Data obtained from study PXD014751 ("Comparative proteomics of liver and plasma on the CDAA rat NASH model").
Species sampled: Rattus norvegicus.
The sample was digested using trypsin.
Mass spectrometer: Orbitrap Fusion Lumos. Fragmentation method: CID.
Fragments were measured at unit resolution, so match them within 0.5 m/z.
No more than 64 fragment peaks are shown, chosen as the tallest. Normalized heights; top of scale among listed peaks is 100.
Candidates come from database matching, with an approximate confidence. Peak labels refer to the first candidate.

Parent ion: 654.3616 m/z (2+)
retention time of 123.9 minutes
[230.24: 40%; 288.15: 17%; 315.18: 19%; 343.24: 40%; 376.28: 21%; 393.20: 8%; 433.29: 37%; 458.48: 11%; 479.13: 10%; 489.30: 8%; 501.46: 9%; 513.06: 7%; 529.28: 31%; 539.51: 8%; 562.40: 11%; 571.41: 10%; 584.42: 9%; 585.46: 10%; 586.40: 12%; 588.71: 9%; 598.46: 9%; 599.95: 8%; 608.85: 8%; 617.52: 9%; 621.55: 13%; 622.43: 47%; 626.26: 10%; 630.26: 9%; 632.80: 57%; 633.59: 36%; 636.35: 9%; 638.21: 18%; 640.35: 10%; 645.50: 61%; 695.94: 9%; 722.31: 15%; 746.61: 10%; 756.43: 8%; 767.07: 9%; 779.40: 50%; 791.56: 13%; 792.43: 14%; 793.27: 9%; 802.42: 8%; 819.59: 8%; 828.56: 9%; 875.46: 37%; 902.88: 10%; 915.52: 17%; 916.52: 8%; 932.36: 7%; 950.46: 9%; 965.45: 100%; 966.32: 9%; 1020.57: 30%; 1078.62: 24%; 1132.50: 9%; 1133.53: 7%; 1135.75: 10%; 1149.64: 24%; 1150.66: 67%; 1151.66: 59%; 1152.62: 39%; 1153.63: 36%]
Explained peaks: a1 = 315.18 | b1 = 343.24 | y1 = 376.28 | y2 = 433.29 | a2 = 501.46 | b2 = 529.28 | y3 = 562.40 | b3 = 586.40 | precursor-H2O^2 = 645.50 | y4 = 722.31 | y5 = 779.40 | b5 = 875.46 | b6 = 932.36 | y6 = 965.45 | y6 isotope = 966.32
Candidates:
1. [TMT6plex]-LWGC[Carbamidomethyl]EGK[TMT6plex], confident, 99%
Elemental formula: C53[13C]8H96N12[15N]2O15S
Precursor error: -1.8 ppm
Intensity explained: 35%
Bond coverage: 6 of 6
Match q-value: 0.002
Source protein: Alanine--glyoxylate aminotransferase (Agxt, P09139)
Residues: 272-278
Protein's organism: Rattus norvegicus
Precursor neutral mass: 1306.709 Da
Residues the ladder does not order: none